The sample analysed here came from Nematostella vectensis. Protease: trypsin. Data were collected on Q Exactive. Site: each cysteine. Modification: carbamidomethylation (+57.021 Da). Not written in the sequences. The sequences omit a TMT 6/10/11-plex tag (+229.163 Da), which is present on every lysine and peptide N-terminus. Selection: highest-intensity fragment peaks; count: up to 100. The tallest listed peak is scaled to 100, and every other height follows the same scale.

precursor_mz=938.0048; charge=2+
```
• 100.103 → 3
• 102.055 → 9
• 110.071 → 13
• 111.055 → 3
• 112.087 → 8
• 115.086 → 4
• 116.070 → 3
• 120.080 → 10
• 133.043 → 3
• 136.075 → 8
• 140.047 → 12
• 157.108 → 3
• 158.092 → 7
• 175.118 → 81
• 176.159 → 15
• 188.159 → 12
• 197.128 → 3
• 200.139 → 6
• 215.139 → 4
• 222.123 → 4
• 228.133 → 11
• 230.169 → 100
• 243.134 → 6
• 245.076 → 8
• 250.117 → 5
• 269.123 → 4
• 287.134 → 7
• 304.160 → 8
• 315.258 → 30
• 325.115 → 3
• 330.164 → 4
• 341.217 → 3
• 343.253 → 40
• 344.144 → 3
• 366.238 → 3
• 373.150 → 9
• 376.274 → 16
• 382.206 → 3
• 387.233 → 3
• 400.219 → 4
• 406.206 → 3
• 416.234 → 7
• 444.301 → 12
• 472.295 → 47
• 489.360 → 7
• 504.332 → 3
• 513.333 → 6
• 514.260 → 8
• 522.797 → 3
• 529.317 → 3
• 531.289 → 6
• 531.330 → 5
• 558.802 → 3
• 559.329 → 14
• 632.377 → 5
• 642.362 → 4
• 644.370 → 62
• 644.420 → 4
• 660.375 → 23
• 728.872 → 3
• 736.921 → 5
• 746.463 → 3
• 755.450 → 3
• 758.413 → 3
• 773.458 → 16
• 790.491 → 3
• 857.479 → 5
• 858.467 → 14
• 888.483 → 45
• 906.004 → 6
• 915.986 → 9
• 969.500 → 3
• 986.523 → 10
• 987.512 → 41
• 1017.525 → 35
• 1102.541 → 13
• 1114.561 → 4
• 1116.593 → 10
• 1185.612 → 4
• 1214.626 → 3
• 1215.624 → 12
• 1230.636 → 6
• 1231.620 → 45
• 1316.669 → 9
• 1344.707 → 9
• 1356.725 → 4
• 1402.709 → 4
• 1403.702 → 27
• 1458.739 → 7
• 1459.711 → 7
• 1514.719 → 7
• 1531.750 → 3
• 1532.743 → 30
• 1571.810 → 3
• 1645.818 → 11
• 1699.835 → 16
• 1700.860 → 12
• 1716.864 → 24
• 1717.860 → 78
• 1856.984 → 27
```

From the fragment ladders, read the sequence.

In neutral form, the 2+ precursor at m/z 938.0048 has a mass of 1873.995 Da.

Reading from the C-terminal end, the y series starts at water plus a proton (19.018):
y1 175.118: +156.100 = R
y2 304.160: +129.042 = E
y4 531.289: +227.129 = perhaps A + R, or L/I + N, or Q + V (order unknown)
y5 644.370: +113.081 = L/I
y7 858.467: +214.097 = perhaps D + V (order unknown)
y8 987.512: +129.045 = E
y9 1102.541: +115.029 = D
y10 1215.624: +113.083 = L/I
y11 1316.669: +101.045 = T
y12 1403.702: +87.033 = S
y13 1532.743: +129.041 = E
From the last y ion to the intact peptide (MH+): 342.26 = L/I with the terminal +229.16

We read the b series from the N-terminus, starting from a proton (1.007):
b1 343.253: +342.246 = L/I with the terminal +229.16
b2 472.295: +129.042 = E
b3 559.329: +87.034 = S
b4 660.375: +101.046 = T
b5 773.458: +113.083 = L/I
b6 888.483: +115.025 = D
b7 1017.525: +129.042 = E
b8 1116.593: +99.068 = V
b9 1231.620: +115.027 = a mass that would fit D
b10 1344.707: +113.087 = L/I
b11 1458.739: +114.032 = N
b12 1571.810: +113.071 = L/I
b13 1700.860: +129.050 = E
From the end of the b ladder to the whole peptide (MH+, less water): 156.13 = R

These singly charged ions give only part of the sequence: LESTLDEV[115.027]LNLER. Mass does not tell L from I, so L stands for either.

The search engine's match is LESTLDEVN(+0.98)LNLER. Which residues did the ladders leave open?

The gap of 115.027 is N(+0.98), calculated 115.027.
Total: 1873.984 Da calculated, 1873.995 Da from the precursor.

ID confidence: probable, 90%
Matched peaks: Imm-E 102.055; Imm-R-17 112.087; y1-18 157.108; y1-17 158.092; y1 175.118; int(TL-18) 197.128; int(LN-28) 200.139; int(TL) 215.139; int(LN) 228.133; cleaved tag 230.169; int(LE) 243.134; int(DE) 245.076; y2-17 287.134; y2 304.160; a1 315.258; int(TLD) 330.164; int(LNL) 341.217; b1 343.253; int(DEV) 344.144; y3-17 400.219; a2 444.301; b2 472.295; y4-17 514.260; y4 531.289; a3 531.330; b3 559.329; a4 632.377; b4-18 642.362; y5 644.370; b4 660.375; b5-18 755.450; b5 773.458; y7 858.467; b6 888.483; y8-18 969.500; y8 987.512; b7 1017.525; y9 1102.541; b8 1116.593; y10 1215.624; b9 1231.620; y11 1316.669; b10 1344.707; y12 1403.702; b11 1458.739; y13-18 1514.719; y13 1532.743; b12 1571.810; b13 1700.860